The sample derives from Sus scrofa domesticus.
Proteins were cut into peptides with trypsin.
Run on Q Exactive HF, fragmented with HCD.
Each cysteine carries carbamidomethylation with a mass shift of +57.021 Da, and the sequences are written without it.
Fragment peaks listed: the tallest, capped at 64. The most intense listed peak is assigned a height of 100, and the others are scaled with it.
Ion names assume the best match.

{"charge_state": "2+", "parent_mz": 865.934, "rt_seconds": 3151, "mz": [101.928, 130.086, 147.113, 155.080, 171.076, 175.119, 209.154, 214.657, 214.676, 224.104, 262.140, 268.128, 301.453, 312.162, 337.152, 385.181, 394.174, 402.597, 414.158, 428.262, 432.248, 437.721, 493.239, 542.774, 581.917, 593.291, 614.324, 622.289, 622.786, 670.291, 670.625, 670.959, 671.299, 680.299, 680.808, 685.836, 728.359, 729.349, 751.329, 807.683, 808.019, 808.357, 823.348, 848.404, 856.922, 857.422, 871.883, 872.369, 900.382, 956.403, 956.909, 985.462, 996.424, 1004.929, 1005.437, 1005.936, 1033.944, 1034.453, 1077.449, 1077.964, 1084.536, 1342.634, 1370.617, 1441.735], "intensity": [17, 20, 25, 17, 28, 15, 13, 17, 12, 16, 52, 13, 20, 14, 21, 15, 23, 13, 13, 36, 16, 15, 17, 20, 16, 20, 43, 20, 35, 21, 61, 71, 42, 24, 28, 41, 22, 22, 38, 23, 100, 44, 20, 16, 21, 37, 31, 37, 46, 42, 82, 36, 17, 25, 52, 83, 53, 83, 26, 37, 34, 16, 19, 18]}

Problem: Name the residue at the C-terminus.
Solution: Lysine (K).

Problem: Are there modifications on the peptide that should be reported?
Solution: No reportable modification.

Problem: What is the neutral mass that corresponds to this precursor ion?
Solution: 1729.853 Da, from (m/z − 1.00728) × 2.

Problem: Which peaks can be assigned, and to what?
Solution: y1 +K at 147.113, y2 +D at 262.140, y4 +AV at 432.248, b7 at 728.359, b8 +E at 857.422, b9 +Q at 985.462, b9(2+) at 493.239, b10 +V at 1084.536, b10(2+) at 542.774, b11(2+) +T at 593.291, b13(2+) +NA at 685.836, y1-NH3 at 130.086, y11-NH3(2+) at 622.289, p-H2O(2+) at 856.922

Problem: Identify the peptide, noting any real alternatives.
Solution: RLGGSQEEQVTNAVDK, 0.99

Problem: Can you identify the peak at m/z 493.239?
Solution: m/z 493.239 is labelled b9(2+), which refers to the first 9 residues (RLGGSQEEQ), charge 2+.

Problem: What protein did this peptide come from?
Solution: Transaldolase (TALDO1, Q29593), residues 71 to 86; the same sequence is also encoded elsewhere (other genes: 2).